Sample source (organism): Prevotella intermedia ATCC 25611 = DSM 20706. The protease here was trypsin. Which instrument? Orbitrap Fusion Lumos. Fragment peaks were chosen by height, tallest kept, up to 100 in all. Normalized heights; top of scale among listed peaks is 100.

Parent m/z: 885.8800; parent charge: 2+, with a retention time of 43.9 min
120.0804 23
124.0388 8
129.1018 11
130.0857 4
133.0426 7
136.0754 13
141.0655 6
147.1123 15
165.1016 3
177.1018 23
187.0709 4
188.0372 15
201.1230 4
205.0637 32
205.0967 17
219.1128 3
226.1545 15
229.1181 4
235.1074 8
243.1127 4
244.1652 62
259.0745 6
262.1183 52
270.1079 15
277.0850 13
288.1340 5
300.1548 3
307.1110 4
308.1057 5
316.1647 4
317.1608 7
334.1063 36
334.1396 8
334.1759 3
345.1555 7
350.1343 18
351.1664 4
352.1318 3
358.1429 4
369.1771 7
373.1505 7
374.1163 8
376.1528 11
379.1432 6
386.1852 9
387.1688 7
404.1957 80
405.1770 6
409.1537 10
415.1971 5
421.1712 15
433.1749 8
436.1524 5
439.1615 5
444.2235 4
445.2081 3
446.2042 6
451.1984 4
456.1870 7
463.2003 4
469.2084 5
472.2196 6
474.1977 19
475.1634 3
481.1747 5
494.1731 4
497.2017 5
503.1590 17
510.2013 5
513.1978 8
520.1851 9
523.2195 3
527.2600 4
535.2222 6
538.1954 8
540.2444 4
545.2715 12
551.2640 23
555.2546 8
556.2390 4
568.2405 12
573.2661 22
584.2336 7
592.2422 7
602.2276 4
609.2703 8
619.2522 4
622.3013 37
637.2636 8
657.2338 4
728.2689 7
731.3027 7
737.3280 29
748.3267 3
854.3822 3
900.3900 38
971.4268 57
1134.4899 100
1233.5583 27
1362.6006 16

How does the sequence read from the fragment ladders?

The precursor ion (m/z 885.8800, charge 2+) has a neutral mass of 1769.745 Da.

Here is the y series, read from the C-terminus and starting from water plus a proton (19.018):
y1 147.1123: +128.0945 = K
y2 244.1652: +97.0529 = P
y3 404.1957: +160.0305 = C(+57.02)
y4 551.2640: +147.0683 = F
y5 622.3013: +71.0373 = A
y6 737.3280: +115.0267 = D
y7 900.3900: +163.0620 = Y
y8 971.4268: +71.0368 = A
y9 1134.4899: +163.0631 = Y
y10 1233.5583: +99.0684 = V
y11 1362.6006: +129.0423 = E
From the end of the y ladder to the whole peptide (MH+): 408.15 = unidentified residues

Reading from the N-terminal end, the b series starts at a proton (1.007):
b2 205.0967: +204.0894 = a gap that could be F + G
b3 262.1183: +57.0216 = G
b4 409.1537: +147.0354 = M(+15.99)
b5 538.1954: +129.0417 = E
b6 637.2636: +99.0682 = V

The steps fix {204.0894}GM(+15.99)EVYAYDAFC(+57.02)PK, where a mass stands for residues that they leave open.

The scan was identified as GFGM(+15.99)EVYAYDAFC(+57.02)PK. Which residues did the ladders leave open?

Gap 204.0894 -> GF (204.090)
Total: 1769.743 Da calculated, 1769.745 Da from the precursor.

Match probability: 0.99
Peak identities:
1134.4899,y9
404.1957,y3
244.1652,y2
971.4268,y8
262.1183,b3
900.3900,y7
622.3013,y5
334.1063,int(GM(+15.99)E)
205.0637,int(GM(+15.99))
737.3280,y6
1233.5583,y10
551.2640,y4
120.0804,immonium F
177.1018,a2
573.2661,b6-CH4SO
474.1977,b5-CH4SO
350.1343,int(AYD)
205.0967,b2
1362.6006,y11
421.1712,int(AYDA)
147.1123,y1
226.1545,y2-H2O
277.0850,int(M(+15.99)E)
136.0754,immonium Y
129.1018,y1-H2O
376.1528,int(M(+15.99)EV)
409.1537,b4
386.1852,y3-H2O
520.1851,b5-H2O
538.1954,b5
637.2636,b6
609.2703,a6
235.1074,int(YA)
334.1396,int(DAF)
513.1978,int(YAYD)
433.1749,int(GM(+15.99)EV)
133.0426,immonium C(cam)
345.1555,b4-CH4SO
387.1688,y3-NH3
379.1432,int(AFC(+57.02))
259.0745,int(M(+15.99)E-H2O)
308.1057,int(FC(+57.02))
481.1747,int(FGM(+15.99)E)
497.2017,int(YDAF)
510.2013,a5
229.1181,int(EV)
494.1731,int(DAFC(+57.02))
201.1230,int(EV-CO)
358.1429,int(M(+15.99)EV-H2O)
130.0857,y1-NH3
187.0709,int(DA)
619.2522,b6-H2O
352.1318,int(FGM(+15.99))
334.1759,int(VYA)
219.1128,int(AF)